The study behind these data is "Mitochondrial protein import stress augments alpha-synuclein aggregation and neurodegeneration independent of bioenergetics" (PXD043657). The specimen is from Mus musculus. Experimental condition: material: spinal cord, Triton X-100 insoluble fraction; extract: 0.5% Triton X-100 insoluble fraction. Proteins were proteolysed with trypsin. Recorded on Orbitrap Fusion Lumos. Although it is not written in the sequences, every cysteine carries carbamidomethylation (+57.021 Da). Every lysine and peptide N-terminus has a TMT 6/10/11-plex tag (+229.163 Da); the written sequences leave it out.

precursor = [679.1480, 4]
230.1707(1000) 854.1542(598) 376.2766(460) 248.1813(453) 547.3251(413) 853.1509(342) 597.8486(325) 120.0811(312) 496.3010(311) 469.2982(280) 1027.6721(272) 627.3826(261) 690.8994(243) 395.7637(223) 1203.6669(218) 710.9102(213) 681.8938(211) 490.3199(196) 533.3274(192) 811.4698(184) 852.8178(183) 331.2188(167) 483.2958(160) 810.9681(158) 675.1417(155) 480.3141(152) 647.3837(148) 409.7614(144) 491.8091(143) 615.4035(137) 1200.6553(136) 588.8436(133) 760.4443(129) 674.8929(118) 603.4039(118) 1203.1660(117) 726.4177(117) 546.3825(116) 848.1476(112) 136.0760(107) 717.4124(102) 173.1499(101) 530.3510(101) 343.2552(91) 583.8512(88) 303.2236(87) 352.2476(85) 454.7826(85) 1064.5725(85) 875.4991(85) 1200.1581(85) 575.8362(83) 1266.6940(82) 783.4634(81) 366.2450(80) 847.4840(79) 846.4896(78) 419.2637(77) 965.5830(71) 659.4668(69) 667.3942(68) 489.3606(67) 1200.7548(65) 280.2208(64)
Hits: {"KGSSFQTVSALFRENLNK": 0.99}
Mods: only the fixed ones | Chemical formula: C113[13C]12H204N29[15N]3O34 | Monoisotopic mass: 2712.5531 Da | Error: +3.6 ppm | Bond coverage: 12 of 17 | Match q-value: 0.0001 | Stretches of unproven order: K1-S3, L11-R13, E14-N15
Peak identities:
y1 +K 376.2766
y2 +N 490.3199
y3 +L 603.4039
y5 +EN 846.4896
y9(2+) 667.3942
y10(2+) +S 710.9102
y11(2+) +V 760.4443
y12(2+) +T 810.9681
b3(2+) +KGS 366.2450
b4(2+) +S 409.7614
b5 +F 965.5830
b5(2+) 483.2958
b6(2+) +Q 547.3251
b7(2+) +T 597.8486
b8(2+) +V 647.3837
b9(2+) +S 690.8994
b10(2+) +A 726.4177
b7-18(2+) 588.8436
b9-18(2+) 681.8938
b10-18(2+) 717.4124
b12-18(2+) 847.4840
precursor-17(4+) 674.8929
imm F 120.0811
intact tag 230.1707
precursor-17(4+) M+1 675.1417
y12(2+) M+1 811.4698